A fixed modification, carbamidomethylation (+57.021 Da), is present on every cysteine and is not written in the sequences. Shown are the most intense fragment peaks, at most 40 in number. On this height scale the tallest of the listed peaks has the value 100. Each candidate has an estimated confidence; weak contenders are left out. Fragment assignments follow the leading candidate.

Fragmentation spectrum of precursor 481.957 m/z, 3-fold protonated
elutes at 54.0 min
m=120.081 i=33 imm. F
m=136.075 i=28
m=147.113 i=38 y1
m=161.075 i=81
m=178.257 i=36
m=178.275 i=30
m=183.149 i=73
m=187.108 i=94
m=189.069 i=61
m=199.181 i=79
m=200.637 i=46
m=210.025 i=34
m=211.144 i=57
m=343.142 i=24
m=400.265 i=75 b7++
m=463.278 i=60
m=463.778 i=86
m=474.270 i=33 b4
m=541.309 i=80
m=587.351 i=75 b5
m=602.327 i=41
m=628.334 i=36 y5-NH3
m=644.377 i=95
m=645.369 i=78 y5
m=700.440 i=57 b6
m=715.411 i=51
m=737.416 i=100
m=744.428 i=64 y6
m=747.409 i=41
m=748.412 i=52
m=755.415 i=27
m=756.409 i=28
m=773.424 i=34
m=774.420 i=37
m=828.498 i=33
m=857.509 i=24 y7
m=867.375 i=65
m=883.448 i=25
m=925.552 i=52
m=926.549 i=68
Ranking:
1) KFTPILVQQLEK 0.90
Molecular formula: C68H114N16O18 | Matched intensity: 24% | Species: Mus musculus | Observed mass: 1442.849 Da

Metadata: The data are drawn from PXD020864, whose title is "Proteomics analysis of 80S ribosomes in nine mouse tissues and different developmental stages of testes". Organism of origin: Mus musculus. Experimental condition: material: testis; time: 4 weeks postnatal; extract: 80S ribosome (monosome) proteins. Proteolytic enzyme: trypsin. Fragmentation by HCD; spectra measured on Orbitrap Fusion Lumos.